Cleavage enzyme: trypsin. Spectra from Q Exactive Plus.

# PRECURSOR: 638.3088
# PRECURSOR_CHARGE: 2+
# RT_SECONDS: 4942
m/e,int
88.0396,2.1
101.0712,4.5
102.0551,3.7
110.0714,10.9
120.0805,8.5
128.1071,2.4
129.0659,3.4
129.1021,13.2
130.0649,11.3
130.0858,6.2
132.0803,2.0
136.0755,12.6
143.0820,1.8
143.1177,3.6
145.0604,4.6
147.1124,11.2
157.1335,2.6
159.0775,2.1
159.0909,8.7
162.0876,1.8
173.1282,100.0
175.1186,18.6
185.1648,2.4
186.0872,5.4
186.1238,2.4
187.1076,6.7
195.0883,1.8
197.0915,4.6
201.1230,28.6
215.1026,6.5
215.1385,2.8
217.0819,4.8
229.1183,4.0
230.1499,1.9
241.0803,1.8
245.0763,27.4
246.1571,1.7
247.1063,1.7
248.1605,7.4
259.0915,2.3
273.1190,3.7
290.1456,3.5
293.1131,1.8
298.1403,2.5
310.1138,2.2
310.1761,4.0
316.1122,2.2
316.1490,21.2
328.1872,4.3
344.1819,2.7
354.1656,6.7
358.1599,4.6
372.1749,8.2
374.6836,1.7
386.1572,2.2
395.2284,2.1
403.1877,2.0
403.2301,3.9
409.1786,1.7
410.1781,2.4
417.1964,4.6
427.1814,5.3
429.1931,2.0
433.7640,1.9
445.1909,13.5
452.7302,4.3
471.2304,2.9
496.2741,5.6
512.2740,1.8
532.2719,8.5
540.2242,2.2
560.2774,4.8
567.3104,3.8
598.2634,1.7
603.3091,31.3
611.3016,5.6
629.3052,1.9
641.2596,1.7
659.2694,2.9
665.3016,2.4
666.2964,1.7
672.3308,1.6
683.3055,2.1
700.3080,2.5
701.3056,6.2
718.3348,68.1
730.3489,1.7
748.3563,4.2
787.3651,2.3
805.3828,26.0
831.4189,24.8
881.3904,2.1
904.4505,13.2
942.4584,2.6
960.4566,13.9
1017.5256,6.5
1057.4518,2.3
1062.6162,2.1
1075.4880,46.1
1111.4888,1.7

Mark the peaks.
a2: 173.1282
y6: 718.3348
y9: 1075.4880
y5: 603.3091
b2: 201.1230
int. DE: 245.0763
y7: 831.4189
b3: 316.1490
y1: 175.1186
y8: 960.4566
b4: 445.1909
y4: 532.2719
y6-NH3: 701.3056
b4-H2O: 427.1814
int. DE-CO: 217.0819
int. IDE: 358.1599
a4: 417.1964
int. ID: 229.1183
y3: 403.2301
y2-NH3: 273.1190
immonium E: 102.0551
y2: 290.1456
y8-H2O: 942.4584
b3-H2O: 298.1403
int. N[Deamidated]AE: 316.1122
immonium D: 88.0396
parent-H2O^2+: 629.3052

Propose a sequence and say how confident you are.
SIDEIN[Deamidated]AELDR [0.99]

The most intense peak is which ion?
The peak at m/z 173.1282 comes from a2, that is, the first 2 residues (SI), charge 1+, minus CO.